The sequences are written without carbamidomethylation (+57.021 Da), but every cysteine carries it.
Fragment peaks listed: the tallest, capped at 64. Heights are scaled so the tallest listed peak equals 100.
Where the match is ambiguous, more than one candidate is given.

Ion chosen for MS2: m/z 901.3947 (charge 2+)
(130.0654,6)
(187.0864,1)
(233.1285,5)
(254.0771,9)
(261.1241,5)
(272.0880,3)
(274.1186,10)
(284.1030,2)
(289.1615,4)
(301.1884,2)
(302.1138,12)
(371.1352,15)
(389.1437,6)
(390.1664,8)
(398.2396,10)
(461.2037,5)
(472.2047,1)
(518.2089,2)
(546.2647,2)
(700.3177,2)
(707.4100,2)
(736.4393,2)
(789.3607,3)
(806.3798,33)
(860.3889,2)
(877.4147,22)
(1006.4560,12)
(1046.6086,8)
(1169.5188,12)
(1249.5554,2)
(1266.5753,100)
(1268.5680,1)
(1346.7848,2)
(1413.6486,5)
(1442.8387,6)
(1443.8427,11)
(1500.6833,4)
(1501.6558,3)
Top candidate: DWSFPYEAPYGAEGGR
Chance of being right: 99%
Could also be: none found
Modified residues: none; Elemental formula: C83H108N20O26; Explained intensity: 79%; Backbone bonds with an ion: 9 of 15; Observed mass: 1800.775 Da; Order not shown by the fragments: D1-W2, P9-Y10, G11-E13, G14-R16
Annotated peaks: [(1266.5753, "y12+"), (806.3798, "y8+"), (877.4147, "y9+"), (371.1352, "b3-H2O+"), (1006.4560, "y10+"), (1169.5188, "y11+"), (302.1138, "b2+"), (274.1186, "a2+"), (390.1664, "int. PYE"), (389.1437, "b3+"), (1413.6486, "y13+"), (233.1285, "int. PY-CO"), (261.1241, "int. PY"), (461.2037, "int. PYEA"), (1500.6833, "y14+"), (289.1615, "y3+"), (789.3607, "y8-NH3+"), (546.2647, "y6+"), (1249.5554, "y12-NH3+"), (284.1030, "b2-H2O+"), (518.2089, "b4-H2O+"), (860.3889, "y9-NH3+")]

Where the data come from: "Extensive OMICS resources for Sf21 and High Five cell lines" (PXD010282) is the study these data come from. Organisms in this study: Spodoptera frugiperda and Trichoplusia ni. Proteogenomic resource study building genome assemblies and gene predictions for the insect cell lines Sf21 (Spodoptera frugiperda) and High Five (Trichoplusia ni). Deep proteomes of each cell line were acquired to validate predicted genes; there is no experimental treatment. Sample details: strain: High Five; material: cells; extract: tryptic peptides, high pH reversed-phase prefractionated; method: MaxQuant Andromeda peak list, HCD FTMS. Proteins were cut into peptides with trypsin. Multiply charged fragments may be listed at their singly charged m/z, since the data were charge-deconvoluted.